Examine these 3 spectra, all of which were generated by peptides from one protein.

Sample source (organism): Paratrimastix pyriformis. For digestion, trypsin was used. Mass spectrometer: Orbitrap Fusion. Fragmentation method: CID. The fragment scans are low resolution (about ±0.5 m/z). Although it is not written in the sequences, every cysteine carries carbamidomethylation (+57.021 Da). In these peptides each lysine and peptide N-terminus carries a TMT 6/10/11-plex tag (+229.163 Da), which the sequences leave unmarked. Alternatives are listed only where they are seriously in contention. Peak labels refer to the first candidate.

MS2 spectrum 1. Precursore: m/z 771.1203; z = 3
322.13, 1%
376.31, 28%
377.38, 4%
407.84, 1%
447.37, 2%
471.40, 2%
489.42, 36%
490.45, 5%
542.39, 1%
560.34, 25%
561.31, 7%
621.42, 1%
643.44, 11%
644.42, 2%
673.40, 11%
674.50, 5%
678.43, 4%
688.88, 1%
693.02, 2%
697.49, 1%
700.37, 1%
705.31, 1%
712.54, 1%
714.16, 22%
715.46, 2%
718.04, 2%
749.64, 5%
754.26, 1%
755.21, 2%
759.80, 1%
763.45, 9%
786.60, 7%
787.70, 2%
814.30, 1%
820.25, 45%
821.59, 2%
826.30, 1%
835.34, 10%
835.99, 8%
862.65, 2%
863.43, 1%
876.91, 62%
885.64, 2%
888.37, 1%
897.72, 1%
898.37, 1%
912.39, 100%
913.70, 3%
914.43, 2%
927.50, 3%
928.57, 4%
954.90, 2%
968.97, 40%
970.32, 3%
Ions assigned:
y1: 376.31
y1 iso1: 377.38
y2: 489.42
y2 iso1: 490.45
y3: 560.34
y3 iso1: 561.31
y4: 673.40
y4 iso1: 674.50
b10²⁺: 678.43
b11²⁺: 714.16
y12²⁺: 749.64
b12²⁺: 763.45
y5: 786.60
y5 iso1: 787.70
b13²⁺: 820.25
b14²⁺: 876.91
y6: 885.64
b15²⁺: 912.39
b6: 927.50
b16²⁺: 968.97
Sequences that fit:
- HYVANLPTDDAVLLALK (99%)

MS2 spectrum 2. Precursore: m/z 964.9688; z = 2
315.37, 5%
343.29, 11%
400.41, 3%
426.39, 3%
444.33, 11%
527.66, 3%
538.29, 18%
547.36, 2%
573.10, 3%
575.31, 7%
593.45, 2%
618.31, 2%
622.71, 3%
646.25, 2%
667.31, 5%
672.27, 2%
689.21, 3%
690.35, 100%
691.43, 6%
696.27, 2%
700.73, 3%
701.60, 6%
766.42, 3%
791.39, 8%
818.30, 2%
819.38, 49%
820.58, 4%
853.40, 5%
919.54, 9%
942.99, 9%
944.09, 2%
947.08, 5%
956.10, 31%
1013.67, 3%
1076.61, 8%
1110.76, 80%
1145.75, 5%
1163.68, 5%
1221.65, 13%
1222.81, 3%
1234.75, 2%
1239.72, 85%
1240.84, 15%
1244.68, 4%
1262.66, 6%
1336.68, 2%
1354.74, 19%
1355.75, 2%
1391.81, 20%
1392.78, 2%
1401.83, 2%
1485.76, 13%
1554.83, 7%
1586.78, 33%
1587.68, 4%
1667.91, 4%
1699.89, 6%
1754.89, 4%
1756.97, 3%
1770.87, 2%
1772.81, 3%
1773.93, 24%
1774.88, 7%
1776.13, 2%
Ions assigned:
a1: 315.37
b1: 343.29
b2-H2O: 426.39
b2: 444.33
y4: 538.29
a3: 547.36
b3: 575.31
y5: 667.31
b4-H2O: 672.27
b4: 690.35
b4 iso1: 691.43
y6: 766.42
a5: 791.39
b5: 819.38
y7: 853.40
parent-H2O²⁺: 956.10
y8: 1013.67
b7: 1076.61
y9: 1110.76
b8-H2O: 1145.75
b8: 1163.68
y10-H2O: 1221.65
y10-H2O iso1: 1222.81
a9: 1234.75
y10: 1239.72
y10 iso1: 1240.84
b9-H2O: 1244.68
b9: 1262.66
y11-H2O: 1336.68
y11: 1354.74
y11 iso1: 1355.75
b10: 1391.81
b10 iso1: 1392.78
y12: 1485.76
b11: 1554.83
y13: 1586.78
y13 iso1: 1587.68
b12: 1667.91
b13: 1754.89
Sequences that fit:
- LTMDEPCSVEYISR (99%)

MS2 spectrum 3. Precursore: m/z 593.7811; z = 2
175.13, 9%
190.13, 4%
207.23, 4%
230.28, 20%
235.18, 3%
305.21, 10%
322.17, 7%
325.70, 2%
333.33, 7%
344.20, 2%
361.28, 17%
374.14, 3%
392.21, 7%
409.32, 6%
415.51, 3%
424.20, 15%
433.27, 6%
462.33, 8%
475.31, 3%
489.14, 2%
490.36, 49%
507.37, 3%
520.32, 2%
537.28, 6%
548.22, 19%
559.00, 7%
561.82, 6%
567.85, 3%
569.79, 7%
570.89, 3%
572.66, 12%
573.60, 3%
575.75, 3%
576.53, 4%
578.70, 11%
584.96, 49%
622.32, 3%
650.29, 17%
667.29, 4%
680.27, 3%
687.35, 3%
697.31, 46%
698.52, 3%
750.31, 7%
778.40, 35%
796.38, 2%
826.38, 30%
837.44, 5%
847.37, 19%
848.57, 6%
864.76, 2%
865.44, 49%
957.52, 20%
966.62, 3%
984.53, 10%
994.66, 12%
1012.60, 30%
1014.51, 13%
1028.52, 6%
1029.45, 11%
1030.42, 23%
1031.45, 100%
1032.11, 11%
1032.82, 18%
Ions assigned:
y1: 175.13
y2-NH3: 305.21
y2: 322.17
a1: 333.33
b1: 361.28
y3-NH3: 392.21
y3: 409.32
a2: 462.33
b2: 490.36
y4-NH3: 520.32
y4: 537.28
parent-H2O²⁺: 584.96
a3: 622.32
b3: 650.29
y5-NH3: 680.27
y5: 697.31
b4: 778.40
y6: 826.38
a5: 837.44
b5-H2O: 847.37
b5: 865.44
a6: 984.53
b6: 1012.60
Sequences that fit:
- MECQSFR (99%)

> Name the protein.
Proteasome subunit alpha type (PAPYR_8417, A0ABQ8UFB7).

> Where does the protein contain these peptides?
MECQSFR (90-96), LTMDEPCSVEYISR (97-110), HYVANLPTDDAVLLALK (176-192).

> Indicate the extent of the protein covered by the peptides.
Covered residues: 38/276 (14%).